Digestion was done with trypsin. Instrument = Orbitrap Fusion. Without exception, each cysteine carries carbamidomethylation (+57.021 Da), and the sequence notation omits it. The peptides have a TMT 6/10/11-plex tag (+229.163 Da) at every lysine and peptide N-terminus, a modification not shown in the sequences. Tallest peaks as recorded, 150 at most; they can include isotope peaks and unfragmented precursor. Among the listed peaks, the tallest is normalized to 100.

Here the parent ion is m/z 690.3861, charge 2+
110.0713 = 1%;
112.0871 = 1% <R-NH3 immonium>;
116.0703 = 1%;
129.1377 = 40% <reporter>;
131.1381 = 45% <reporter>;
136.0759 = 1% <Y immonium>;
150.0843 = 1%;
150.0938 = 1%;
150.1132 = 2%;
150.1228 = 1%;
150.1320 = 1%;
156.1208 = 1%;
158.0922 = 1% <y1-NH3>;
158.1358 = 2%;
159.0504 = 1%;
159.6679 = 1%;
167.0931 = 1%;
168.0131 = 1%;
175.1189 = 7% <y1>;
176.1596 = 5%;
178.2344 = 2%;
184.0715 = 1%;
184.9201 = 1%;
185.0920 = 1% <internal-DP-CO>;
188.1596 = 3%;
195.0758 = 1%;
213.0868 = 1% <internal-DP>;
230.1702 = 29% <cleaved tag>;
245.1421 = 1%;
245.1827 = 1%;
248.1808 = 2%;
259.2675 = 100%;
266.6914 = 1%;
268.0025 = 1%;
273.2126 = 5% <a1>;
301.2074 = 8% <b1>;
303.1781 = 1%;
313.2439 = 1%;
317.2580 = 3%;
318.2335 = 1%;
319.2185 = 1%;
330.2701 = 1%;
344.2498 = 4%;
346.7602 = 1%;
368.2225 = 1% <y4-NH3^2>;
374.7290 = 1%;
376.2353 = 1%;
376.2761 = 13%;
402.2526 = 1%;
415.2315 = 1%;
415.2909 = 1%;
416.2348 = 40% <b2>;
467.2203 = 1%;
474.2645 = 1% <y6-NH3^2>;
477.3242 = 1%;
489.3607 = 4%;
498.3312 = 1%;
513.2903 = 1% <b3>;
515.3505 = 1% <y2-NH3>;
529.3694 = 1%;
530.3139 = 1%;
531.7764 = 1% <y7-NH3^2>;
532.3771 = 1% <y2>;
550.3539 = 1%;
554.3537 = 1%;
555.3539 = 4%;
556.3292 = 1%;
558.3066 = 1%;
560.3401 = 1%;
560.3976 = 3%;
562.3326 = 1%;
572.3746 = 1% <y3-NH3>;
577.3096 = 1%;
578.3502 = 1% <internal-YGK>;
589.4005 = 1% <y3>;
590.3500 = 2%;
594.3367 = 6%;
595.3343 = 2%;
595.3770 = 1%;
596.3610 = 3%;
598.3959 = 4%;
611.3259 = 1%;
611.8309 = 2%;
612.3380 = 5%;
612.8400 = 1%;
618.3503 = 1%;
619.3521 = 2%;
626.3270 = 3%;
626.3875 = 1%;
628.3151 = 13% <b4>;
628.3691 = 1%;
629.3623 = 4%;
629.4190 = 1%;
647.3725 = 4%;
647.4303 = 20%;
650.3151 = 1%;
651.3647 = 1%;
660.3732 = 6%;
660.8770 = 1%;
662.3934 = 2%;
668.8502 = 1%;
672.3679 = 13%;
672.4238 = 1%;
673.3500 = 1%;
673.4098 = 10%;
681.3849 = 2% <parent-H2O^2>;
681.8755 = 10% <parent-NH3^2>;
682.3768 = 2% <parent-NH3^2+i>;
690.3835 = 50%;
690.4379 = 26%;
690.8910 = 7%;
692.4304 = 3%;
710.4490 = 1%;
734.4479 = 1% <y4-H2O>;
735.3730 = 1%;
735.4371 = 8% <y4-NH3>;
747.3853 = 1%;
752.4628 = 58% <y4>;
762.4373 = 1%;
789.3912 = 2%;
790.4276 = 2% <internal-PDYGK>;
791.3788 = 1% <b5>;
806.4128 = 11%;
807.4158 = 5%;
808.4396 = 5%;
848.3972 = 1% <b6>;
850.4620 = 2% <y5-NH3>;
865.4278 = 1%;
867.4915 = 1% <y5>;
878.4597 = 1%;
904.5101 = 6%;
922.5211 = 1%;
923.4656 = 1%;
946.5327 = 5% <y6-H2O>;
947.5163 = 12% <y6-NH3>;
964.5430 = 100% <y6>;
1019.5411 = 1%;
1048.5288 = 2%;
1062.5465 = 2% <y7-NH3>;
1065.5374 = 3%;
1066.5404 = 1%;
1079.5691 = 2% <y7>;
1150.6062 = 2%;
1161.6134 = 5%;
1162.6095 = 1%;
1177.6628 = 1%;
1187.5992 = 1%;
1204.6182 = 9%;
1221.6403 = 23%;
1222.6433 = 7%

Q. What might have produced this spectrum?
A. ADPDYGKR [confident]

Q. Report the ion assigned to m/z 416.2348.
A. The signal at m/z 416.2348 corresponds to b2, namely the first 2 residues (AD), charge 1+.

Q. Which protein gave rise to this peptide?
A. Catalase X (katX, P94377), residues 501 to 508.